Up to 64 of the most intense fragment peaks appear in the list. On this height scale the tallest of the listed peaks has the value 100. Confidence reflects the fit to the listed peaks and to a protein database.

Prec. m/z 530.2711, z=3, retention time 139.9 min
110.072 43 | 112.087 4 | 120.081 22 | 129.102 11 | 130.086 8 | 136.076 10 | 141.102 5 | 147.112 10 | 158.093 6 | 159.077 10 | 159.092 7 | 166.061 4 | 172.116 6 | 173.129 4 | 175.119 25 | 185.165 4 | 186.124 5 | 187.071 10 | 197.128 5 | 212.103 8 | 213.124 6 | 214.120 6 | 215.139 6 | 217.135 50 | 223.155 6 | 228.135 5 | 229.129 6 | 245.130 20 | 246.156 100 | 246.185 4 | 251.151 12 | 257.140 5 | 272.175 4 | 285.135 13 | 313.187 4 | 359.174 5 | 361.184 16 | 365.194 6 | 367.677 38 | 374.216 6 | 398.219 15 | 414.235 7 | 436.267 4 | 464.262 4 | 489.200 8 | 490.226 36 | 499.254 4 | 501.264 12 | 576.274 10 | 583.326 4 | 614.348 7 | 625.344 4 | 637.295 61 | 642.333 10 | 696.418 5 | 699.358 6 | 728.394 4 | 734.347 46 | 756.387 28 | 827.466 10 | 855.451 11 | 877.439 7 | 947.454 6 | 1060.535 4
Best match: MLFHLGGVPFEDAR (confidence 99%)
Formula: C73H109N19O19S
Calculated monoisotopic mass: 1587.7868 Da
Mass error: +2.9 ppm
Share of listed intensity explained: 76%
Backbone bonds with an ion: 11 of 13
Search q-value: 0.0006
Protein match: glutathione transferase (gst-35, Q8T7Z3)
Residues: 20-33
Protein's organism: Caenorhabditis elegans
Order not fixed by the main ion series: M1-L2, F3-H4
Peak labels:
246.156,y2
637.295,y5
217.135,a2
734.347,y6
110.072,Imm-H
367.677,y6^2+
490.226,y4
756.387,b7
175.119,y1
120.081,Imm-F
245.130,b2
361.184,y3
398.219,int(LFH)
285.135,int(FH)
251.151,int(HL)
855.451,b8
187.071,int(DA)
159.077,int(DA-CO)
489.200,int(PFED)
223.155,int(HL-CO)
699.358,b6
229.129,y2-NH3
947.454,y9
158.093,y1-NH3
214.120,int(GGV)
365.194,int(HLGG)
257.140,int(FH-CO)
197.128,int(VP)
228.135,int(LGG)
728.394,a7
1060.535,y10
112.087,Imm-R-NH3

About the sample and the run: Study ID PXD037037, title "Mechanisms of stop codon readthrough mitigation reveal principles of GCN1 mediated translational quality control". Species in the dataset: Caenorhabditis elegans and Homo sapiens. Peptides were generated by digestion with trypsin. Instrument and fragmentation method: Q Exactive HF, HCD.